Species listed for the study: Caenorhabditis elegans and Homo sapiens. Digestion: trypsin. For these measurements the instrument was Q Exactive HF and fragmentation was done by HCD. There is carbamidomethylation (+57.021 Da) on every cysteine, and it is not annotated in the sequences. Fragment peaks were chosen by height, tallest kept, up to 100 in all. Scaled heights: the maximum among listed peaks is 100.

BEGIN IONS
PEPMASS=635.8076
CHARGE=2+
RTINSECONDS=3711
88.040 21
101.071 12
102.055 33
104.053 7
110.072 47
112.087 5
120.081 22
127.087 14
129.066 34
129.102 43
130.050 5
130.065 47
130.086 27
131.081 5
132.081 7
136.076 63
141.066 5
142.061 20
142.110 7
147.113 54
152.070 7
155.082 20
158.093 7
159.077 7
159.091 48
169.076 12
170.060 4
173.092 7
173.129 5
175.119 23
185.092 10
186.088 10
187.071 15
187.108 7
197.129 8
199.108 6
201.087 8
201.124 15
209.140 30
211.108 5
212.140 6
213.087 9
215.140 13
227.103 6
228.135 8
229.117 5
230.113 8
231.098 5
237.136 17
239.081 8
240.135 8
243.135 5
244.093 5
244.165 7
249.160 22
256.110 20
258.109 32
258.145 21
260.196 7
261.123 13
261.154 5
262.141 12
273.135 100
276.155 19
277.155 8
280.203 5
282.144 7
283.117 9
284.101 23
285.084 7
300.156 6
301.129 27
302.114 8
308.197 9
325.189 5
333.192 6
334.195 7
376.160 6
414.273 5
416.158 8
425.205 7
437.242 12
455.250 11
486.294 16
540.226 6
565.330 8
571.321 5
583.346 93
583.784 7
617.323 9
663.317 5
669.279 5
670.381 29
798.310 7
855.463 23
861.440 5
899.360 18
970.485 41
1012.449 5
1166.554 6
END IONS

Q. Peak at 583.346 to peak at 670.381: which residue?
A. A gap of 87.035 fits serine (S), residue mass 87.032.

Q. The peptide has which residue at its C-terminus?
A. That is lysine (K).

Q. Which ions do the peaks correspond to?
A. 147.113: y_1+ | 276.155: y_2+ | 486.294: y_4+ | 583.346: y_5+ | 670.381: y_6+ | 855.463: y_8+ | 970.485: y_9+ | 301.129: b_2+ | 416.158: b_3+ | 129.102: y_1-H2O+ | 130.086: y_1-NH3+ | 258.145: y_2-H2O+ | 565.330: y_5-H2O+ | 283.117: b_2-H2O+ | 284.101: b_2-NH3+ | 273.135: a_2+ | 282.144: internal SPP | 308.197: internal PPI | 437.242: internal PPIE | 88.040: immonium D | 101.071: immonium Q | 102.055: immonium E | 159.091: immonium W

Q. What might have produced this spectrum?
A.
1. NWDGQSPPIEK, probability 99%

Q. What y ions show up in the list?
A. y1, y2, y4, y5, y6, y8 and y9.

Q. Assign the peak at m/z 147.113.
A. The peak at m/z 147.113 is y_1+: the last residue (K), charge 1+.

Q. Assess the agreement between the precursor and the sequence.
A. Calculated m/z: 635.8068; error: +1.3 ppm.